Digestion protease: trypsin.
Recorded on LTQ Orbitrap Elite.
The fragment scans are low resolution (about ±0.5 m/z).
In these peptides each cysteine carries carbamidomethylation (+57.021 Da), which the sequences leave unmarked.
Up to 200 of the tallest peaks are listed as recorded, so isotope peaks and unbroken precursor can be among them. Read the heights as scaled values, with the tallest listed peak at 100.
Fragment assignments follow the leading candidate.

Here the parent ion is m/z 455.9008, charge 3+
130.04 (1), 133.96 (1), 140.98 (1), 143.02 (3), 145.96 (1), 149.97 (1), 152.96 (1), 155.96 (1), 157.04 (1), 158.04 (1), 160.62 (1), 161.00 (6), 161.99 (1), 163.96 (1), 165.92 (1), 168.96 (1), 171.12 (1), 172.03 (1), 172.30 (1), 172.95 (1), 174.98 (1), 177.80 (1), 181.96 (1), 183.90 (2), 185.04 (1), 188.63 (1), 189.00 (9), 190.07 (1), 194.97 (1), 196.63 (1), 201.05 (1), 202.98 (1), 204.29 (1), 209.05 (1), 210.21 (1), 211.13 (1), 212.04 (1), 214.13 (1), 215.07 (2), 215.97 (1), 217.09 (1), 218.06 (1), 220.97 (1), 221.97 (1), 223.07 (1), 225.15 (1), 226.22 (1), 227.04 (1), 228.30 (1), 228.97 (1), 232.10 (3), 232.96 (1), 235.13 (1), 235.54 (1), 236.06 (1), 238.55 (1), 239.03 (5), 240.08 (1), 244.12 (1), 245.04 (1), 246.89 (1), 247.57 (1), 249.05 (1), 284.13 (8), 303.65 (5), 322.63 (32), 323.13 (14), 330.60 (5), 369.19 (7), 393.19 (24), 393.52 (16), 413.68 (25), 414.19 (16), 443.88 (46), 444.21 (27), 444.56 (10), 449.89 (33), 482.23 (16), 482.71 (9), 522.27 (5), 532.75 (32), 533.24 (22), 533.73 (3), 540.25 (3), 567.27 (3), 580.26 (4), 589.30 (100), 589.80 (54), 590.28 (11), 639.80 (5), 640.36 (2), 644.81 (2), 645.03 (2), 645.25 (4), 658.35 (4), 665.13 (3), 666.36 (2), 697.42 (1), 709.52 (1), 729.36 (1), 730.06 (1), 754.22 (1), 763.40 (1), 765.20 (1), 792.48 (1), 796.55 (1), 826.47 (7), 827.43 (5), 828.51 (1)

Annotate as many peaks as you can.
y2 +GR (232.10) | y3 +H (369.19) | y6 +STT (658.35) | y8 +PA (826.47) | y8^2 (413.68) | y9^2 +H (482.23) | y10^2 +T (532.75) | y11^2 +I (589.30) | y11^3 (393.19) | y12^2 +T (639.80) | b2 +ST (189.00) | b5 +ITH (540.25) | b3-H2O (284.13) | b5-H2O (522.27) | a2 (161.00) | parent-H2O^3 (449.89) | y8 iso1 (827.43)

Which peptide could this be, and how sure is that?
STITHPASTTHGR (confident)

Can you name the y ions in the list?
y2, y3, y6, y8, y9, y10, y11 and y12.

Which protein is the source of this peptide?
O-succinylhomoserine sulfhydrylase (metZ, A0A1E7YMC9), residues 346 to 358.

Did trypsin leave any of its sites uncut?
There are none.

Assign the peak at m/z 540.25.
m/z 540.25 is b5: the first 5 residues (STITH), charge 1+.